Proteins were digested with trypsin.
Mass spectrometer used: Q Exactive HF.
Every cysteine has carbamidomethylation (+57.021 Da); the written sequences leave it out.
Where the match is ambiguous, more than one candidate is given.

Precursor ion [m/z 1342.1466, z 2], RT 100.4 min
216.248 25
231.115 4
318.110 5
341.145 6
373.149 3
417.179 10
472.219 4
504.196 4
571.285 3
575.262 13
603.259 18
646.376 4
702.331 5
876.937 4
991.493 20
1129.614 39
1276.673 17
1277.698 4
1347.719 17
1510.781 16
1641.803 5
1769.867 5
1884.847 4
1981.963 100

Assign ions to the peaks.
m/z 231.115: b2
m/z 318.110: int. MAD
m/z 341.145: int. PDQ
m/z 373.149: int. ADW
m/z 417.179: b4
m/z 472.219: int. ADWV
m/z 575.262: a5
m/z 603.259: b5
m/z 646.376: y6
m/z 702.331: b6
m/z 876.937: y15-NH3++
m/z 991.493: y17++
m/z 1129.614: y10
m/z 1276.673: y11
m/z 1347.719: y12
m/z 1510.781: y13
m/z 1641.803: y14
m/z 1769.867: y15
m/z 1981.963: y17

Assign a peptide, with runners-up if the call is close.
1. VMADWVPDQMYAFPEKEVVTATR (confidence 99%)

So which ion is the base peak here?
Ion y17 is the peak at m/z 1981.963: the last 17 residues (PDQMYAFPEKEVVTATR), charge 1+.

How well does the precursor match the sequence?
The computed m/z is 1342.1484; the error is therefore -1.3 ppm.